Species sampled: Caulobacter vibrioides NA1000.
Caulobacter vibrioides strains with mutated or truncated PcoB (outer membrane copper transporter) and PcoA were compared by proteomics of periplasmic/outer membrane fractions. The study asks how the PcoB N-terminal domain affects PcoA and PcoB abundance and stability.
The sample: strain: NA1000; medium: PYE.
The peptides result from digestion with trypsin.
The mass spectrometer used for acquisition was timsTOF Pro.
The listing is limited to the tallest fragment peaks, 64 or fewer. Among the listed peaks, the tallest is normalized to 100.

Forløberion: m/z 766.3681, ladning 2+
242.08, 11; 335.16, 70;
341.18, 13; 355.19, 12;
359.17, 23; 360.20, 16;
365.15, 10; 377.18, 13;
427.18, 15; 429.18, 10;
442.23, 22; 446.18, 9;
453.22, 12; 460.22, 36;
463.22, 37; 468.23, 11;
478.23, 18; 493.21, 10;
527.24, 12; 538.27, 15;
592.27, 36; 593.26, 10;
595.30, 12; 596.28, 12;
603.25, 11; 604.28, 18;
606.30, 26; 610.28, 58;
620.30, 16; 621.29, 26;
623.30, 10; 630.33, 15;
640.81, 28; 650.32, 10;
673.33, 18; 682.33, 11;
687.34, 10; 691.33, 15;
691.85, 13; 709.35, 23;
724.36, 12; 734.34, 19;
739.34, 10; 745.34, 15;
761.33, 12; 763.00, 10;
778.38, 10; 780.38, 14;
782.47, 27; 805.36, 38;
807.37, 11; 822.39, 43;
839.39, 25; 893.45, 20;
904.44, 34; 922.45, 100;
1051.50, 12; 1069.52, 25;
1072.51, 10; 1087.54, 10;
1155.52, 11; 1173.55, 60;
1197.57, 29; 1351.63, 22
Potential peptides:
1. SGTLTYEAVFQTTN: almost certain, 99%
Formula: C67H102N16O25 | Mass error: +0.9 ppm | Matched intensity: 50% | Cleavages seen: 8 of 13 | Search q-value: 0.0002 | Protein: Succinate--CoA ligase [ADP-forming] subunit alpha (sucD, A0A0H3C3C4) | Location: 154-167 | Species: Caulobacter vibrioides | Measured neutral mass: 1530.722 Da | Termini: one end was not made by the enzyme
Interpreted peaks: [(335.16, "y3"), (341.18, "b4-H2O"), (442.23, "b5-H2O"), (446.18, "y4-NH3"), (463.22, "y4"), (478.23, "int(FQTT)"), (592.27, "y5-H2O"), (593.26, "y5-NH3"), (610.28, "y5"), (623.30, "b6"), (709.35, "y6"), (734.34, "b7-H2O"), (780.38, "y7"), (805.36, "b8-H2O"), (904.44, "b9-H2O"), (922.45, "b9"), (1051.50, "b10-H2O"), (1069.52, "b10"), (1072.51, "y9"), (1155.52, "y10-H2O"), (1173.55, "y10"), (1197.57, "b11")]